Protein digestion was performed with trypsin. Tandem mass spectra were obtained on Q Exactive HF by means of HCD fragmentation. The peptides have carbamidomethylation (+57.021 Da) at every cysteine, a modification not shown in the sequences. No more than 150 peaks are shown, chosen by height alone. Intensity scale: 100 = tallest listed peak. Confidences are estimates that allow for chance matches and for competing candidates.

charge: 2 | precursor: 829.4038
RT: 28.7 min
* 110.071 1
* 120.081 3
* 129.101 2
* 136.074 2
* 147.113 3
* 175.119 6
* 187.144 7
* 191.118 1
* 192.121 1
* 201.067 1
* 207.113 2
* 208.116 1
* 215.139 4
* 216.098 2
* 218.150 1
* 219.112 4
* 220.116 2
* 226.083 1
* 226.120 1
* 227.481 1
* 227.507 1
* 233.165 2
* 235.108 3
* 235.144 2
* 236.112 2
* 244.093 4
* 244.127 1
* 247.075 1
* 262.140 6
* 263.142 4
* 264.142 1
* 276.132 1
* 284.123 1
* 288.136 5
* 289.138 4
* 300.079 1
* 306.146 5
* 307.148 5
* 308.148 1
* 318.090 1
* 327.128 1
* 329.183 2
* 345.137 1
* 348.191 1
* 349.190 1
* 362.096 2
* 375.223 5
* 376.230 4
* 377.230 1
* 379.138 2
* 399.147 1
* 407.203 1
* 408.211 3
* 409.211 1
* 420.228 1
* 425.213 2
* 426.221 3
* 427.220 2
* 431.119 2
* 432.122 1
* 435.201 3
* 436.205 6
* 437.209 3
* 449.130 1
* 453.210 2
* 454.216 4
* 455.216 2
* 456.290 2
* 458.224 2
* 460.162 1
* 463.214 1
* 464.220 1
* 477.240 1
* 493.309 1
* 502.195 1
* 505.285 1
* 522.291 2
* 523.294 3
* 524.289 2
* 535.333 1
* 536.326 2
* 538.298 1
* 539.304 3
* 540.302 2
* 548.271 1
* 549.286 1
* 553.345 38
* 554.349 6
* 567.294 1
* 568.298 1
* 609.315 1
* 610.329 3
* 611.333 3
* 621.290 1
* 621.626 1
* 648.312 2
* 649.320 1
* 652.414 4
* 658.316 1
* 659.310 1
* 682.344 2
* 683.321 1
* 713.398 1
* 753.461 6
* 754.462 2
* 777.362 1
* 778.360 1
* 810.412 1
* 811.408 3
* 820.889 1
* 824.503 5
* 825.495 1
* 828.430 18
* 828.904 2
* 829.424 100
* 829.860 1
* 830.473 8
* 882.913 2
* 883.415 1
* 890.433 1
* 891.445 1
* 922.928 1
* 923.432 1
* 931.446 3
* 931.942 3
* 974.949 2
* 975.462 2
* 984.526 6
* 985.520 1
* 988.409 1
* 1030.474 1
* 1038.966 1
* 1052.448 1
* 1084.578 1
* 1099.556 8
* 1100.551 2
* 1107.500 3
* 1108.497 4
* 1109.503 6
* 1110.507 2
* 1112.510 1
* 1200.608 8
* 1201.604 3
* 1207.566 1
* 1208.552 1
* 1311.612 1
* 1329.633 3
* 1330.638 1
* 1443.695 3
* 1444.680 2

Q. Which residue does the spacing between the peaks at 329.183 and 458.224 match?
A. The separation is 129.041, consistent with glutamate (E) at residue mass 129.043.

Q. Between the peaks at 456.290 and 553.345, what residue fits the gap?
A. Observed difference: 97.055. Matching residue: proline (P). Residue mass: 97.053.

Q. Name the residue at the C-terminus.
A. Arginine, R.

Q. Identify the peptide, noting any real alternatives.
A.
1) TLNETDCATVPPAIR (confidence 0.90)

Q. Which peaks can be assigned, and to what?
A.
175.119: y1
187.144: a2
215.139: b2
329.183: b3
456.290: y4
458.224: b4
536.326: y5-NH3
553.345: y5
554.349: y5 isotope
652.414: y6
753.461: y7
754.462: y7 isotope
820.889: prec-NH3^2
824.503: y8
984.526: y9
988.409: b9-H2O
1099.556: y10
1100.551: y10 isotope
1200.608: y11
1201.604: y11 isotope
1329.633: y12
1330.638: y12 isotope
1443.695: y13

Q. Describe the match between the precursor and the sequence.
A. Taking 829.4143 as the calculated m/z, the error equals -12.7 ppm.

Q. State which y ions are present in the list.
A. y1, y4, y5, y6, y7, y8, y9, y10, y11, y12 and y13.

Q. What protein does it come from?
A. Succinate dehydrogenase [ubiquinone] flavoprotein subunit, mitochondrial (SDHA, Q2HJI1), residues 662 to 676.

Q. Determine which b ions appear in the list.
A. b2, b3 and b4.